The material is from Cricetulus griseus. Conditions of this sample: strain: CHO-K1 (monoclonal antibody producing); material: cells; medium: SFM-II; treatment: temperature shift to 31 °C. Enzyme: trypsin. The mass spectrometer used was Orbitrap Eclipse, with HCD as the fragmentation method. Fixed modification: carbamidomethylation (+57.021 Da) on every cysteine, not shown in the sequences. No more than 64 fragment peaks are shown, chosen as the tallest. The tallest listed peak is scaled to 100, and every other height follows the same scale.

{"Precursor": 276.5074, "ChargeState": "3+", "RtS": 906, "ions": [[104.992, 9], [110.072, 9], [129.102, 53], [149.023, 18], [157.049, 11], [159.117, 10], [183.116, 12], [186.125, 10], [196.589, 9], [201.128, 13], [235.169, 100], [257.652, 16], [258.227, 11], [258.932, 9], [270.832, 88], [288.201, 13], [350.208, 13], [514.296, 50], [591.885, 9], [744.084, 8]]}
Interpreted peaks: y2 +LR (288.20); y4 +PE (514.30); y4(2+) (257.65); y6(2+) +GK (350.21); b2 +KG (186.13); precursor-NH3(3+) (270.83)
Peptide: KGKPELR
Conf.: 0.99
Could also be: none
Modifications: none | Elemental formula: C36H66N12O10 | Theoretical neutral mass: 826.5025 Da | Precursor error: -2.6 ppm | Explained intensity: 40% | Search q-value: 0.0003 | Measured neutral mass: 826.500 Da | Order not shown by the fragments: P4-E5, L6-R7